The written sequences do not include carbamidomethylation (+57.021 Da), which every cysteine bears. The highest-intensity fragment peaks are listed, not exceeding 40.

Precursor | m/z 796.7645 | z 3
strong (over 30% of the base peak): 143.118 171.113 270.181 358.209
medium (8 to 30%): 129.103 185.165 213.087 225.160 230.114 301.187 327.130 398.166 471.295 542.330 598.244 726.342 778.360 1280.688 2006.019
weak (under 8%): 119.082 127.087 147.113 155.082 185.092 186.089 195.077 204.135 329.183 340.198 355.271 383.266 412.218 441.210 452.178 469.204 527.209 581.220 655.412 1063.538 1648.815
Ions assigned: y1 (147.113), y2 (204.135), y3 (301.187), y4 (358.209), y5 (471.295), y6 (542.330), y7 (655.412), y13 (1280.688), y20 (2006.019), b2 (171.113), b3 (270.181), b4 (383.266), y1-H2O (129.103), y4-H2O (340.198), a2 (143.118), a4 (355.271), int. GP-CO (127.087), int. GP (155.082), int. PD-CO (185.092), int. NA (186.089), int. PD (213.087), int. PDN (327.130), int. AEK (329.183), int. PDNA (398.166), int. PDNAA (469.204), int. PDQGE (527.209), int. PDNAAE (598.244)
Peptide: GIVIPDNAAEKPDQGEVLAIGPGK (prob. 90%)
Mods: none
Chemical formula: C105H174N28O35
Precursor mass error: +0.8 ppm
Intensity explained: 80%
Bond coverage: 11 of 23
Protein: Co-chaperonin GroES (groES, Q0KDR8)
Measured neutral mass: 2387.272 Da
Specificity: one end was not made by the enzyme
Residues whose order the peaks leave open: G1-I2, P5-K11, P12-V17

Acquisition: Taxonomy: Cupriavidus necator H16. Sample conditions: strain: Re2058/pCB113 (derived from H16); material: promoter pull-down eluate from crude protein extract; medium: mineral salts medium with canola oil and urea; treatment: promoter DNA pull-down. enzyme=trypsin. Acquired on Q Exactive HF. Note that fragments of known charge are reported as if singly charged.